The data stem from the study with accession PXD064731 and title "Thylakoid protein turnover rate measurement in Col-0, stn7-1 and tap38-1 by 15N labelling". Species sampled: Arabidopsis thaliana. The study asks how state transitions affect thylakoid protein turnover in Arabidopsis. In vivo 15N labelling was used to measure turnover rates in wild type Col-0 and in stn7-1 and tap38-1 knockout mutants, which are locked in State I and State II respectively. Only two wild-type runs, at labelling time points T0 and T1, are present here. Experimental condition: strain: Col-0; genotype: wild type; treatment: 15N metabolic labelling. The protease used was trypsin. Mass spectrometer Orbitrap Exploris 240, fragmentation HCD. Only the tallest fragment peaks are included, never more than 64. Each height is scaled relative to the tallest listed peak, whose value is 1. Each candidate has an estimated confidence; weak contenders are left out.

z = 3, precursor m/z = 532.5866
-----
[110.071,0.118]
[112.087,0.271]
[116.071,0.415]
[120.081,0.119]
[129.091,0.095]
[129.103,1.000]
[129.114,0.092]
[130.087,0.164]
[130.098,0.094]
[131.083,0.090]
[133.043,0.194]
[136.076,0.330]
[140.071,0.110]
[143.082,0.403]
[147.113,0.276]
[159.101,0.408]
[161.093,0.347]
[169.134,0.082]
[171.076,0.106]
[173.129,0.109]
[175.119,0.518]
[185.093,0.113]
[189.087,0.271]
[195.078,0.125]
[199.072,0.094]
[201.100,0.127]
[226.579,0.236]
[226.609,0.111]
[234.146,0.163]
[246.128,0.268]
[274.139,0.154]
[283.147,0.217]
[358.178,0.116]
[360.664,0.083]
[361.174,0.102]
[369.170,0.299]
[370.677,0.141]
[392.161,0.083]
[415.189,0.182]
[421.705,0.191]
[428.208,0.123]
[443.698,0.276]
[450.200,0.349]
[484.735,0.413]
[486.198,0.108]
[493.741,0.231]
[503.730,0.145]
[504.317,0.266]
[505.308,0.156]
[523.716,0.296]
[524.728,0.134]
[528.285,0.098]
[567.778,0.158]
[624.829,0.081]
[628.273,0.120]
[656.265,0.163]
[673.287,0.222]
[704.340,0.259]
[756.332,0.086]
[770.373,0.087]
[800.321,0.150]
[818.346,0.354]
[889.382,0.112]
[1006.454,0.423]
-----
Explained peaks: 129.103: y1-H2O | 130.087: y1-NH3 | 133.043: immonium C(cam) | 147.113: y1 | 161.093: a2 | 171.076: b2-H2O | 189.087: b2 | 234.146: y2 | 415.189: b7-H2O^2 | 503.730: y9^2 | 567.778: y10^2 | 704.340: y12^2 | 1006.454: y9
Putative peptide: STC[+57.0215]IKPC[+57.0215]AEDSLSK
Estimated probability: 0.90
PTMs: carbamidomethylation on C3 and carbamidomethylation on C7
Elemental formula: C64H110N18O25S2
Calculated mass: 1594.7331 Da
Explained intensity: 28%
Backbone bonds with an ion: 5 of 13
Neutral mass: 1594.738 Da
Stretches of unproven order: S1-T2, C3-I4, P6-L12